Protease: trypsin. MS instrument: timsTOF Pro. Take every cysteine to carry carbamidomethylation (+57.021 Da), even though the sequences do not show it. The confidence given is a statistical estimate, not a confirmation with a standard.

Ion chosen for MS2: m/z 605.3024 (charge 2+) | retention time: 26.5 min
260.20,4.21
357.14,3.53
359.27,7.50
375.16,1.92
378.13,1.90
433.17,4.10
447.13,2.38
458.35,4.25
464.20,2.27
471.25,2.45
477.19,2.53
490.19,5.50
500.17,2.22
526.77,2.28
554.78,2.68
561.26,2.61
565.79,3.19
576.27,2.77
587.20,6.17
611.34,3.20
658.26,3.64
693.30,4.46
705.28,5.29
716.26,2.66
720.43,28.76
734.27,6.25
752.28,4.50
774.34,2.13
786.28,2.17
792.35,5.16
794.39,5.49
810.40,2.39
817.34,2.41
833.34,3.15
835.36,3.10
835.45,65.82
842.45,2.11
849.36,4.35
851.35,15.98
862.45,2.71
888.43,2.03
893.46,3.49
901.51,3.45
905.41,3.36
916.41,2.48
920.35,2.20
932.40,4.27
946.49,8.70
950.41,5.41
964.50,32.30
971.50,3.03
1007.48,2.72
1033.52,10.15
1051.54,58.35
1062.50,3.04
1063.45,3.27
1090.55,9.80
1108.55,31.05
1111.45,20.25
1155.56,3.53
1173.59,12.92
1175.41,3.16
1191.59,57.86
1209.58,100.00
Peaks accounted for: 260.20 is y2, 359.27 is y3, 720.43 is y6, 835.45 is y7, 964.50 is y8, 1051.54 is y9, 1108.55 is y10, 554.78 is y10^2, 375.16 is b4, 752.28 is b7, 851.35 is b8, 950.41 is b9, 946.49 is y8-18, 1033.52 is y9-18, 1090.55 is y10-18, 357.14 is b4-18, 587.20 is b6-18, 734.27 is b7-18, 833.34 is b8-18, 932.40 is b9-18, 378.13 is int N[+0.9840]DF, 447.13 is int SEN[+0.9840]D
Sequences that fit:
1. TGSEN[+0.9840]DFVVLK: 99%
Mods: deamidation on N5 | Bonds covered: 8 of 10 | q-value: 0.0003 | Residues the ladder does not order: D6-F7, L10-K11